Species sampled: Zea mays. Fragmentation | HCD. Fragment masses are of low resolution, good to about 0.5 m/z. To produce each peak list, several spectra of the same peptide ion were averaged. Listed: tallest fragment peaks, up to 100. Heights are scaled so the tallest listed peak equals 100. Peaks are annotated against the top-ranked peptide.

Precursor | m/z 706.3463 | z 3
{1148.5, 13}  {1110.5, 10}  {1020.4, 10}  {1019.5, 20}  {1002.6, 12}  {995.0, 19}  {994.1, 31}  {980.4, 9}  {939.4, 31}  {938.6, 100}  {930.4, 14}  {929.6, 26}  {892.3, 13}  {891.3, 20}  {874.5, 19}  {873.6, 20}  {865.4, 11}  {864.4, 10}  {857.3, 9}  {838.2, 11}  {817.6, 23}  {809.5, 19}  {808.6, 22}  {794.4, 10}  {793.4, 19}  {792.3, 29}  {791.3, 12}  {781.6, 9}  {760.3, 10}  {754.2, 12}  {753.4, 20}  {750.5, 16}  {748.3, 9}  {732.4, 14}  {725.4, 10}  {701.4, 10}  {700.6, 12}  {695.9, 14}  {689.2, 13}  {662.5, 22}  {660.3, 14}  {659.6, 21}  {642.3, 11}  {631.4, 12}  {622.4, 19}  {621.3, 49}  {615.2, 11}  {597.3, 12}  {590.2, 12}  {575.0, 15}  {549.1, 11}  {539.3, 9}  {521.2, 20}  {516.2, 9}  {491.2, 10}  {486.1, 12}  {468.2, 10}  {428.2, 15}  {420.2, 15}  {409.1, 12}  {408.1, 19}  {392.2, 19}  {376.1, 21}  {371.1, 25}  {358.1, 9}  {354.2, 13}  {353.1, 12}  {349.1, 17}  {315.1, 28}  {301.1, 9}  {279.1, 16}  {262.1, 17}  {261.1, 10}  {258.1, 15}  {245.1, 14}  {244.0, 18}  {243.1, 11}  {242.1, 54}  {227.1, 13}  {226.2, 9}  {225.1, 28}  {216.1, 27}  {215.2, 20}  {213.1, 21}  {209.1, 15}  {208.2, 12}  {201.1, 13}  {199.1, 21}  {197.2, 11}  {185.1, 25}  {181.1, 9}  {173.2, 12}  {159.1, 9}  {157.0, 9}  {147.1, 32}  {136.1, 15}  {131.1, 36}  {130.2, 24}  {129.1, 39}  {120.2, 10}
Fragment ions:
ion	m/z
y1+	147.1
y2+	262.1
y3+	349.1
y4+	420.2
y5+	549.1
y7+	792.3
y8+	891.3
y9+	1019.5
y10+	1148.5
y11++	631.4
y12++	695.9
y13++	753.4
y14++	817.6
y16++	938.6
y17++	1002.6
b2+	242.1
b3+	371.1
y1-H2O+	129.1
y2-H2O+	244.0
b2-NH3+	225.1
b3-H2O+	353.1
y8+ 13C	892.3
y9+ 13C	1020.4
Sequence: LQEIQDELEKVNEEASDK 99%
PTMs: none | Bond coverage: 16 of 17